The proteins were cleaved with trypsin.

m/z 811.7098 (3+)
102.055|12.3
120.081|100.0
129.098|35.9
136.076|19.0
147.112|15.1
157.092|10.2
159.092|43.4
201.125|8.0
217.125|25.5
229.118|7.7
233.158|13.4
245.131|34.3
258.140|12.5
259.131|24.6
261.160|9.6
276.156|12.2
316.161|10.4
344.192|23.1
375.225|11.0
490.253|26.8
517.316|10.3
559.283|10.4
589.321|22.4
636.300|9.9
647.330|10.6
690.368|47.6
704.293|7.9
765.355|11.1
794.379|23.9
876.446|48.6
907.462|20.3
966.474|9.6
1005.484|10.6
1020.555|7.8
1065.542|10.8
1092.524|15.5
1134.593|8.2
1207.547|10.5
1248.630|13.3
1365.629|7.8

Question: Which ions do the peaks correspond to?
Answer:
y1: 147.11
y2: 276.16
y3: 375.23
y4: 490.25
y5: 589.32
y6: 690.37
y7: 876.45
y8: 1005.48
y9: 1092.52
y10: 1207.55
y12: 1365.63
y2-17: 259.13
TV internal: 201.13
VE internal: 229.12
FP internal: 245.13
PFVYE internal: 636.30
Imm-E: 102.06
Imm-F: 120.08
Imm-Y: 136.08
Imm-W: 159.09

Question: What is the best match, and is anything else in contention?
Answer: GVFPFVYEEGTDSEWTVDVEK [99%]

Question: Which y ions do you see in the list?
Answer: y1, y2, y3, y4, y5, y6, y7, y8, y9, y10 and y12.

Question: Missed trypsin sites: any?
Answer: The peptide contains none.

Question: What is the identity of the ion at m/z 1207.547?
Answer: The annotation at m/z 1207.547 is y10, which stands for the last 10 residues (DSEWTVDVEK), charge 1+.

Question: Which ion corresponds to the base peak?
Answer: What appears at m/z 120.081 is Imm-F, namely the immonium ion of phenylalanine.